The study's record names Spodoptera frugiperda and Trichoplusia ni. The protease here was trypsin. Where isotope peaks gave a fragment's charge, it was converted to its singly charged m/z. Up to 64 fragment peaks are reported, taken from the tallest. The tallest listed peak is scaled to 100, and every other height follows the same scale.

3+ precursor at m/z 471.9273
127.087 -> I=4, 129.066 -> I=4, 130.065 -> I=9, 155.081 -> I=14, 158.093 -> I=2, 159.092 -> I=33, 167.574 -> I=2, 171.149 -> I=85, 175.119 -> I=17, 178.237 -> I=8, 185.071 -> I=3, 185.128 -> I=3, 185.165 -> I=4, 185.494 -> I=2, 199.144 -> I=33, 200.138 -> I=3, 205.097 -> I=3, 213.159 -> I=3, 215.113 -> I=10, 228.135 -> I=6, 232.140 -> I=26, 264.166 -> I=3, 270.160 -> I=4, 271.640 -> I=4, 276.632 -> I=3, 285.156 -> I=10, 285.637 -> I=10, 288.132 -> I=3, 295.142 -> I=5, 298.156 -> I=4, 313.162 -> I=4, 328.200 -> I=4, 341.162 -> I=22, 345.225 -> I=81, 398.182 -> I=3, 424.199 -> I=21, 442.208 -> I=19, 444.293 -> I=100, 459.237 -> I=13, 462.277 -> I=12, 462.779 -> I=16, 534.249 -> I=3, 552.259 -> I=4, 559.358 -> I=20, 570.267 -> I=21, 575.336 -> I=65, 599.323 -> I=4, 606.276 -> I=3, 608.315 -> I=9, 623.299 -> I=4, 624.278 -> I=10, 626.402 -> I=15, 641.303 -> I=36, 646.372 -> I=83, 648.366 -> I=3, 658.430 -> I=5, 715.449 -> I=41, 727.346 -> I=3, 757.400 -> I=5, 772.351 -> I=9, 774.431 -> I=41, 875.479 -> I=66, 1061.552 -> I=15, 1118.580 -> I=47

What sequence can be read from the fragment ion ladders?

Since the precursor at m/z 471.9273 has charge 3+, its neutral mass is 1412.760 Da.

We read the y series from the C-terminus, starting from water plus a proton (19.018):
y1 175.119: +156.101 = R
y2 232.140: +57.021 = G
y3 345.225: +113.085 = L/I
y4 444.293: +99.068 = V
y5 575.336: +131.043 = M
y6 646.372: +71.036 = A
y7 774.431: +128.059 = Q
y8 875.479: +101.048 = T
y9 1061.552: +186.073 = W
y10 1118.580: +57.028 = G
From the last y ion up to MH+: 295.19 = a stretch that the mass alone does not identify

Result: [295.19 Da]GWTQAMVLGR, incomplete where a mass is shown. L stands for leucine or isoleucine, which have the same mass.

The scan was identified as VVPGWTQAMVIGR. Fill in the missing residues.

295.19 Da is VVP, whose residues add up to 295.190.
The whole peptide comes to 1412.760 Da, against 1412.760 measured.

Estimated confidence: firm, 99%
Identified fragments: int. PG-28 at 127.09, int. PG at 155.08, y1-17 at 158.09, imm(W) at 159.09, a2 at 171.15, y1 at 175.12, int. VI-28 at 185.17, b2 at 199.14, int. VI at 213.16, y2-17 at 215.11, y2 at 232.14, int. WT at 288.13, y3-17 at 328.20, int. PGW at 341.16, y3 at 345.23, int. PGWT at 442.21, y4 at 444.29, int. PGWTQ at 570.27, y5 at 575.34, y11^2+ at 608.32, int. PGWTQA at 641.30, y6 at 646.37, y7-17 at 757.40, y7 at 774.43, y8 at 875.48, y9 at 1061.55, y10 at 1118.58